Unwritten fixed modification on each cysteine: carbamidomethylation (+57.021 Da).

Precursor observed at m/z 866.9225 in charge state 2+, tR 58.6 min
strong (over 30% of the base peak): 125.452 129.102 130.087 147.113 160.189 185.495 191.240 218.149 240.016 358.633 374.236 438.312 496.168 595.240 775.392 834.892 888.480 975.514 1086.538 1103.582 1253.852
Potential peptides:
1) QGEDTVQSLTQGDGVAK (strong)
Calculated mass: 1731.8275 Da
Share of listed intensity explained: 54%
Bond coverage: 7 of 16
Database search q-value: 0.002
Protein match: Complement C3 (C3, P01024)
Protein positions: 392-408
Precursor neutral mass: 1731.830 Da
Cleavage: one end was not made by the enzyme
Order not shown by the fragments: Q1-V6, T10-D13, G14-V15
Fragment assignments: y1 (147.113); y2 (218.149); y4 (374.236); y8 (775.392); y9 (888.480); y10 (975.514); y11 (1103.582); y1-H2O (129.102); y1-NH3 (130.087); y11-NH3 (1086.538)

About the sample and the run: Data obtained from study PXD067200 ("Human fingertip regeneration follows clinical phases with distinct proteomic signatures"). The sample comes from Homo sapiens. Sample details: material: wound fluid; clinical group: fingertip amputation wound; treatment: silicone finger cap. For digestion, trypsin was used. Acquired on Q Exactive HF.